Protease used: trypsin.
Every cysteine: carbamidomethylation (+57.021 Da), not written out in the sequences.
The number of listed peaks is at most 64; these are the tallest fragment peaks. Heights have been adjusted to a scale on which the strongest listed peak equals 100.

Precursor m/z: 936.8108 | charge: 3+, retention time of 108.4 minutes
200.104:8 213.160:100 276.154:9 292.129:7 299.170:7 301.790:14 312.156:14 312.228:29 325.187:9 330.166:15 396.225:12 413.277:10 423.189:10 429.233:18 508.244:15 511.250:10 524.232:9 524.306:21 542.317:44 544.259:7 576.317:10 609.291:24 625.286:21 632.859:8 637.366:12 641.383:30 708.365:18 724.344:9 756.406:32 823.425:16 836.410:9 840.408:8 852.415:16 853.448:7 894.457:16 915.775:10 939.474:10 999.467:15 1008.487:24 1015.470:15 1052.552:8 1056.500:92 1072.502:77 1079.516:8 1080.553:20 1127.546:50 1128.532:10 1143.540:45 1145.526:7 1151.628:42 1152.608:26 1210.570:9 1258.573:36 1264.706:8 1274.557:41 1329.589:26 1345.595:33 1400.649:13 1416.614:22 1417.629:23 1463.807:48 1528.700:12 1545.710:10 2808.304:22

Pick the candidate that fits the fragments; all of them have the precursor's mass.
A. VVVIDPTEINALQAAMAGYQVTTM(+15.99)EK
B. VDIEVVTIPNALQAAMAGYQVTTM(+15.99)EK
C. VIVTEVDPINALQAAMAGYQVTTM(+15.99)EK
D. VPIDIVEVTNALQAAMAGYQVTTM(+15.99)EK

It's C: VIVTEVDPINALQAAMAGYQVTTM(+15.99)EK. Match counts for b and y ions: 15 for A, 16 for B, 21 for C and 15 for D.

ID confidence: 0.95
Peak assignments: y2 at 276.154 | y3 at 423.189 | y4 at 524.232 | y5 at 625.286 | y6 at 724.344 | y7 at 852.415 | y8 at 1015.470 | y8^2 at 508.244 | y9 at 1072.502 | y10 at 1143.540 | y11 at 1274.557 | y12 at 1345.595 | b2 at 213.160 | b3 at 312.228 | b4 at 413.277 | b5 at 542.317 | b6 at 641.383 | b7 at 756.406 | b11 at 1151.628 | b12 at 1264.706 | b14 at 1463.807 | y11-64 at 1210.570 | b5-18 at 524.306 | int QA at 200.104 | int YQ at 292.129 | int INA at 299.170 | int VDP at 312.156 | int PIN at 325.187 | int VTE at 330.166 | int PINA at 396.225 | int VTEV at 429.233 | int PINALQ at 637.366